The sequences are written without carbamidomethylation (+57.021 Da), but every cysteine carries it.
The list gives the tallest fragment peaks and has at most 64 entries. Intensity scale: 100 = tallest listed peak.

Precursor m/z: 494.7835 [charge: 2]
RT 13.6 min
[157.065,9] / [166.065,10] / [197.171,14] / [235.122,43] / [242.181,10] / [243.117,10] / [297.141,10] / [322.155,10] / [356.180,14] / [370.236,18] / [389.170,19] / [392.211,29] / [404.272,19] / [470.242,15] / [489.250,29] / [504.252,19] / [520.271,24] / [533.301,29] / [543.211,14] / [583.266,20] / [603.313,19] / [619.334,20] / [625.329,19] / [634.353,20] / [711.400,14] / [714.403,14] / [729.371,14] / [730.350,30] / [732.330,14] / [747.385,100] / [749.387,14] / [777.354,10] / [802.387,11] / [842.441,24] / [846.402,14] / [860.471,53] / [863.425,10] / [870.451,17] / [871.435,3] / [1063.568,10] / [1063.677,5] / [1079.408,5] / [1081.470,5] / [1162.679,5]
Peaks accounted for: 242.181: b2 | 370.236: b3 | 392.211: y3 | 470.242: internal-QVQN | 520.271: y4 | 619.334: y5 | 711.400: b6 | 730.350: y6-NH3 | 747.385: y6 | 842.441: b7 | 860.471: y7
Ranked matches:
#1 KIQVQNMK, probability 0.99
Modifications: none
Molecular formula: C42H77N13O12S
Calculated mass: 987.5535 Da
Precursor error: -1.1 ppm
Intensity explained: 41%
Bonds covered: 7 of 7
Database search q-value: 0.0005
Neutral mass: 987.552 Da
Residues whose order the peaks leave open: none

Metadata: Protease: trypsin.